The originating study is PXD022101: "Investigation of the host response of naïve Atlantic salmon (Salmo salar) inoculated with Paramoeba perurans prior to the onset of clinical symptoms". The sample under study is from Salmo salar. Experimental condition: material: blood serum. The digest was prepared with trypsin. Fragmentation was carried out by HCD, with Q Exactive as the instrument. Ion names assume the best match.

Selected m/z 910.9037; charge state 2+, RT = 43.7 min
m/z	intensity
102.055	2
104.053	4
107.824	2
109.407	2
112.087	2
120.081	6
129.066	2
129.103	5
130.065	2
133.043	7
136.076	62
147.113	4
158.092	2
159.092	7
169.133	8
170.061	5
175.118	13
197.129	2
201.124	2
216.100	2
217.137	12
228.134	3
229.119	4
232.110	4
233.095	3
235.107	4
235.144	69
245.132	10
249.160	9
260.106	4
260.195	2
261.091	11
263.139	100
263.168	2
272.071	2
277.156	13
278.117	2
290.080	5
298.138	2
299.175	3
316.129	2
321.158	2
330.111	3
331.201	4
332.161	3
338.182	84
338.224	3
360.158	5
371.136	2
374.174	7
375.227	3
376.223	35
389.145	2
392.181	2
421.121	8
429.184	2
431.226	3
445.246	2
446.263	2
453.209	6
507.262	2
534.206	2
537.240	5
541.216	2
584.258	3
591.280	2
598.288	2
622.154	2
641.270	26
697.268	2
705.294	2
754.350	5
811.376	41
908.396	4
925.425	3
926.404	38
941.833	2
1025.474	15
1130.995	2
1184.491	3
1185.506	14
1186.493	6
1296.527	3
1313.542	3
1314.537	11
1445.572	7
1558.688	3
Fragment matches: 175.118 is y1; 338.182 is y2; 453.209 is y3; 584.258 is y4; 641.270 is y5; 754.350 is y6; 811.376 is y7; 926.404 is y8; 1025.474 is y9; 1185.506 is y10; 1314.537 is y11; 1445.572 is y12; 1558.688 is y13; 263.139 is b2; 376.223 is b3; 507.262 is b4; 158.092 is y1-NH3; 321.158 is y2-NH3; 908.396 is y8-H2O; 1296.527 is y11-H2O; 245.132 is b2-H2O; 235.144 is a2; 228.134 is int GIG; 232.110 is int C(cam)V-CO; 233.095 is int ME-CO; 249.160 is int YL-CO; 260.106 is int C(cam)V; 261.091 is int ME; 272.071 is int EC(cam)-H2O; 277.156 is int YL; 290.080 is int EC(cam); 374.174 is int LME; 421.121 is int MEC(cam); 534.206 is int LMEC(cam); 537.240 is int YLME; 102.055 is E immonium; 104.053 is M immonium; 112.087 is R-NH3 immonium; 133.043 is C(cam) immonium; 136.076 is Y immonium
Candidates, best first:
- VYLMEC(cam)VN(deam)GIGMDYR [99%]
Elemental formula: C78H121N19O25S3 | Monoisotopic mass: 1819.7943 Da | Protein's organism: Salmo salar